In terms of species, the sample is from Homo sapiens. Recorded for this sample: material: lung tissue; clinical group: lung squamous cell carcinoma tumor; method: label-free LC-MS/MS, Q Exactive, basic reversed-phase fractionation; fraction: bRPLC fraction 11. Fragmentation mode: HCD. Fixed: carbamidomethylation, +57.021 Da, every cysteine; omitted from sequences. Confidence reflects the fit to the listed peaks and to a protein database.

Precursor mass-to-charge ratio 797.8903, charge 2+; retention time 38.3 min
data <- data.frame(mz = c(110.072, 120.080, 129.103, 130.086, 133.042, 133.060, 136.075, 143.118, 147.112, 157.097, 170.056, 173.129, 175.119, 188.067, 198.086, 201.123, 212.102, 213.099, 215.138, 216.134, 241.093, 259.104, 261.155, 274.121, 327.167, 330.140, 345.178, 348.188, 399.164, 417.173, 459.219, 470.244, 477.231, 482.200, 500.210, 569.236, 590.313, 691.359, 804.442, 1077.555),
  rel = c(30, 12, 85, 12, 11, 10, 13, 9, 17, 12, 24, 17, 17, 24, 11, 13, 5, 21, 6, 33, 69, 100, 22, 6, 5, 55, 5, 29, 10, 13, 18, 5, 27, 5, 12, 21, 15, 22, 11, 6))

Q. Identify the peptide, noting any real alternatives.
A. [Carbamyl]-GSAASTCILTIESKN
Confidence in the match: very strong, 99%
Also possible: n/a

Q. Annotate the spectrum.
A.
133.042 → imm C(cam)
133.060 → y(1)
170.056 → b(2)-H2O
188.067 → b(2)
215.138 → int. LT
216.134 → int. SK
241.093 → b(3)-H2O
259.104 → b(3)
261.155 → y(2)
274.121 → int. CI
327.167 → int. ESK-H2O
330.140 → b(4)
345.178 → int. ESK
348.188 → y(3)
399.164 → b(5)-H2O
417.173 → b(5)
459.219 → y(4)-H2O
477.231 → y(4)
500.210 → b(6)-H2O
590.313 → y(5)
691.359 → y(6)
804.442 → y(7)
1077.555 → y(9)

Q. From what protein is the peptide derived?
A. Nexilin (NEXN, Q0ZGT2), residues 661 to 675.

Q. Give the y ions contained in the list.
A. y1, y2, y3, y4, y5, y6, y7 and y9.

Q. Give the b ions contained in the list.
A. b2, b3, b4 and b5.